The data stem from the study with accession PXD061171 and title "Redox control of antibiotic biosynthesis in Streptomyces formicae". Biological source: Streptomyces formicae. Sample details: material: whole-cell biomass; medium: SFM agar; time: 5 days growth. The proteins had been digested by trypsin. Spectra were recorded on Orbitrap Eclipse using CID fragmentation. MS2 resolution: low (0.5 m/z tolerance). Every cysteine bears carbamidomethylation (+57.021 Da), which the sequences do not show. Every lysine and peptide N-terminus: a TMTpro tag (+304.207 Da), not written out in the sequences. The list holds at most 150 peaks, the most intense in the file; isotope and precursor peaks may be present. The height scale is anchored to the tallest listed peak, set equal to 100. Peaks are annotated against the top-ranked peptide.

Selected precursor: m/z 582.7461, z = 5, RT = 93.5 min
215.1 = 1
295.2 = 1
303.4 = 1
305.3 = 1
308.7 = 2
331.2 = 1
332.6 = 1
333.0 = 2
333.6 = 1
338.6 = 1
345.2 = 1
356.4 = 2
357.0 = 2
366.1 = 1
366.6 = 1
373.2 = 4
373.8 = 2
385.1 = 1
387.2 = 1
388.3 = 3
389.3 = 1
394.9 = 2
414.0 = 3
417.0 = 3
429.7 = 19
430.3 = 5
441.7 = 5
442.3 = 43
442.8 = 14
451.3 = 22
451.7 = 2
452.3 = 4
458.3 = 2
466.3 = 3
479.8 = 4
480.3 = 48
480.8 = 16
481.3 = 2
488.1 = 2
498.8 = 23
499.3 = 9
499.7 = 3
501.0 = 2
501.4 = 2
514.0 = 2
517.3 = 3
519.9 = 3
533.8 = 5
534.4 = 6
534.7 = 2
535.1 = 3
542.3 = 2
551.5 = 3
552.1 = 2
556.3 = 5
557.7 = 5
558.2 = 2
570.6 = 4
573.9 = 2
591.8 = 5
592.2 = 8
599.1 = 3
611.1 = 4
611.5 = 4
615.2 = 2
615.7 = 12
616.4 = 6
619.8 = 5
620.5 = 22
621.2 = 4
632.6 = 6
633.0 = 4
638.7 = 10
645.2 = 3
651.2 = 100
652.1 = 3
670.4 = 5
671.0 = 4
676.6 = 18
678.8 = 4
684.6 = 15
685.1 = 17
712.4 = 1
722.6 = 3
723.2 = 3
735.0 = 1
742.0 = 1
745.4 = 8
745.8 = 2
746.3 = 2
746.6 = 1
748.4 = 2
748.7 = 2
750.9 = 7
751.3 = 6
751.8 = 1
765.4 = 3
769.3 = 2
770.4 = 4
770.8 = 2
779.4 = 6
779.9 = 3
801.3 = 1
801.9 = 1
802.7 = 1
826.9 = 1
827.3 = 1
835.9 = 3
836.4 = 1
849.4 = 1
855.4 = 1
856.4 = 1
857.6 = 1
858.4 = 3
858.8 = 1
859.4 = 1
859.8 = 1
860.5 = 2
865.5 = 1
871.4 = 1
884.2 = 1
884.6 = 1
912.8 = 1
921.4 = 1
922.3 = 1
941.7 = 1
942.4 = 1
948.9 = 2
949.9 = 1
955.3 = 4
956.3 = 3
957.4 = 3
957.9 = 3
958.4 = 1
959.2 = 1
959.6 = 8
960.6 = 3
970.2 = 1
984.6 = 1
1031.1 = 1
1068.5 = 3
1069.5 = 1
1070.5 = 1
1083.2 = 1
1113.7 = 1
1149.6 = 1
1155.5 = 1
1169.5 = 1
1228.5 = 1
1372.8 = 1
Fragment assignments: 451.3 -> y1 +K, 442.3 -> y2^2+ +K, 498.8 -> y3^2+ +L, 620.5 -> y6^2+ +GDA, 685.1 -> y14^3+, 517.3 -> b2 +LV, 616.4 -> b3 +V, 745.4 -> b4 +E, 858.4 -> b5 +L, 429.7 -> b5^2+, 959.6 -> b6 +T, 480.3 -> b6^2+, 651.2 -> y13^3+ or b9^2+, 960.6 -> b6 isotope
Interpretation: LVVELTPDEADALGDALKK (99%)
Molecular formula: C112[13C]21H224N24[15N]6O40; Monoisotopic mass: 2908.6943 Da; Precursor mass error: -0.1 ppm; Matched intensity: 46%; Backbone bonds with an ion: 9 of 18; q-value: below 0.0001; Protein's organism: Streptomyces formicae; Observed mass: 2908.694 Da; Order taken from the database: L1-V2, P7-L13, G14-A16